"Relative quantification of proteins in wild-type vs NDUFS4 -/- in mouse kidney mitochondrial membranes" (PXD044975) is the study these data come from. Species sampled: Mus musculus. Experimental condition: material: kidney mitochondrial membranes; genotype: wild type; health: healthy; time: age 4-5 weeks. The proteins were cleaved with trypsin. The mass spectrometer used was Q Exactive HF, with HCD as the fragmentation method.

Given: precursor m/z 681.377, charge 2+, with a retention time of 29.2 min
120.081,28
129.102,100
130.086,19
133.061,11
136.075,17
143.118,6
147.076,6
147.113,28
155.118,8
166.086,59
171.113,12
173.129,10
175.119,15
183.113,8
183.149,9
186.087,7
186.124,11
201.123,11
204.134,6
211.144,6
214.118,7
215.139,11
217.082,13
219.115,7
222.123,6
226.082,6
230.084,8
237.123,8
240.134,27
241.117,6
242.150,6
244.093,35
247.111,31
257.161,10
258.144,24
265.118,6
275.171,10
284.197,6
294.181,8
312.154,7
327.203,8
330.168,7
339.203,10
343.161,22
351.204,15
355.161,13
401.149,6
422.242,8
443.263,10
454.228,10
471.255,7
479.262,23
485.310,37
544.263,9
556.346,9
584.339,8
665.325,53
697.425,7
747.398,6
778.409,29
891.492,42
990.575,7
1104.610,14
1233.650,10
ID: KENVLIGEGAGFK, probability 99%
Chemical formula: C61H100N16O19 | Matched intensity: 60% | Cleavage: one end was not made by the enzyme
Peak assignments:
120.081: immonium F
129.102: y1-H2O
130.086: y1-NH3
147.113: y1
186.087: internal-GAG
226.082: internal-GEG-H2O
240.134: b2-H2O
241.117: b2-NH3
244.093: internal-GEG
258.144: b2
284.197: internal-LIG
294.181: y2
327.203: internal-NVL
343.161: internal-ENV
351.204: y3
355.161: b3-NH3
422.242: y4
443.263: a4
454.228: b4-NH3
471.255: b4
479.262: y5
556.346: a5
584.339: b5
665.325: y7
697.425: b6
778.409: y8
891.492: y9
990.575: y10
1104.610: y11
1233.650: y12